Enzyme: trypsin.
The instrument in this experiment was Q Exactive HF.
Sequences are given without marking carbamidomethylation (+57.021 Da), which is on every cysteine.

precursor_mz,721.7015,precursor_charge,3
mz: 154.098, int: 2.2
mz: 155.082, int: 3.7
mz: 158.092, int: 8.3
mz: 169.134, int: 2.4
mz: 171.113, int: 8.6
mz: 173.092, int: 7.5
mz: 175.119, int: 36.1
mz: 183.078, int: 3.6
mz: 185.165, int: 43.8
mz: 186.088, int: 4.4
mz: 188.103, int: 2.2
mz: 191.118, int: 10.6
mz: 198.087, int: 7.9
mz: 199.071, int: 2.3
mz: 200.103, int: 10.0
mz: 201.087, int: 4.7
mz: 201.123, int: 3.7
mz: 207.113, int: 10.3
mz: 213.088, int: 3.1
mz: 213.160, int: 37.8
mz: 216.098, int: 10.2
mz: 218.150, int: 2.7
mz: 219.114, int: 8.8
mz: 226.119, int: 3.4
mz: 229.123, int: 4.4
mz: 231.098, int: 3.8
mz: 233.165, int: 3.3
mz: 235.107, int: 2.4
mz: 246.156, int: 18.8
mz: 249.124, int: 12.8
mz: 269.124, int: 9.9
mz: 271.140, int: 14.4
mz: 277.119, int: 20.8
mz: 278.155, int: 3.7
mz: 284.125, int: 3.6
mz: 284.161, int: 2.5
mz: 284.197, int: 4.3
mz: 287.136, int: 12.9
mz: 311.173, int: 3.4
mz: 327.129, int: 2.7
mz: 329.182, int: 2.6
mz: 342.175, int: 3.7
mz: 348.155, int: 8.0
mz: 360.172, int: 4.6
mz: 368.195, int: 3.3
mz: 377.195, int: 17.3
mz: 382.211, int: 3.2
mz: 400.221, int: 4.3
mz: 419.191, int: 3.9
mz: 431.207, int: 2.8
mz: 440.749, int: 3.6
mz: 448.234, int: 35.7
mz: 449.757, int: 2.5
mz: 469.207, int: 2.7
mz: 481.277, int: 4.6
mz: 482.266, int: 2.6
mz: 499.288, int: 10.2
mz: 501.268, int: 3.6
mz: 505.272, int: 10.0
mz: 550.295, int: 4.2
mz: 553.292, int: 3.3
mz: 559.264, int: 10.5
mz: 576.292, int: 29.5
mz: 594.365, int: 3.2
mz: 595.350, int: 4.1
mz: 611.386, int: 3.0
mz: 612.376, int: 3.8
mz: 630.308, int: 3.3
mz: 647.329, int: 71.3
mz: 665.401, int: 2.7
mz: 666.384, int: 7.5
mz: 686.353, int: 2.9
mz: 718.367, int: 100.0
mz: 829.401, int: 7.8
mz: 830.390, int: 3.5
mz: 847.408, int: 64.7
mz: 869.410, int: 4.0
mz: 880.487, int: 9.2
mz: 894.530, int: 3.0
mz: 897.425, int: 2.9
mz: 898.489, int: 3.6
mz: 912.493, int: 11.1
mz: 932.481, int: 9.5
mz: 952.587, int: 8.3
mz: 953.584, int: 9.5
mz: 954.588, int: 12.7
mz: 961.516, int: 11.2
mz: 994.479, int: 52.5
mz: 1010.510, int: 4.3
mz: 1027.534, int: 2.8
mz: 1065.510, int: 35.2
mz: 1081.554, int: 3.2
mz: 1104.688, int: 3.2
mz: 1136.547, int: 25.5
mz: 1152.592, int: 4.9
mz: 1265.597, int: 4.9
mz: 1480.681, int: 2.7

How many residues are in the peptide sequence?
It contains 21 residues.

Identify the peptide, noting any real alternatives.
IVANTLANTEAAFEAAQAMAR
Certainty: 99%
Other contenders: -

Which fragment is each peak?
158.092  y1-NH3
171.113  int. VA
173.092  int. EA-CO
175.119  y1
183.078  int. EA-H2O
185.165  a2
186.088  int. AN
188.103  int. NT-CO
191.118  int. AF-CO
198.087  int. NT-H2O
200.103  int. AQ
201.087  int. EA
213.088  int. TE-H2O
213.160  b2
216.098  int. NT
219.114  int. AF
231.098  int. TE
246.156  y2
249.124  int. FE-CO
269.124  int. ANT-H2O
271.140  int. AAQ
277.119  int. FE
284.197  b3
287.136  int. ANT
311.173  int. NTL-H2O
329.182  int. NTL
342.175  int. AAQA
348.155  int. AFE
360.172  y3-NH3
377.195  y3
400.221  int. ANTL
419.191  int. EAAF
431.207  y4-NH3
448.234  y4
481.277  b5-H2O
482.266  b5-NH3
499.288  b5
559.264  y5-NH3
576.292  y5
594.365  b6-H2O
595.350  b6-NH3
612.376  b6
630.308  y6-NH3
647.329  y6
665.401  b7-H2O
666.384  b7-NH3
718.367  y7
829.401  y8-H2O
830.390  y8-NH3
847.408  y8
880.487  b9-H2O
898.489  b9
994.479  y9
1010.510  b10-NH3
1027.534  b10
1065.510  y10
1081.554  b11-NH3
1136.547  y11
1152.592  b12-NH3
1265.597  y12
1480.681  y14

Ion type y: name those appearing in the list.
y1, y2, y3, y4, y5, y6, y7, y8, y9, y10, y11, y12 and y14.

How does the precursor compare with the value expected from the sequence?
The m/z should be 721.7003 in theory, so the error is +1.7 ppm.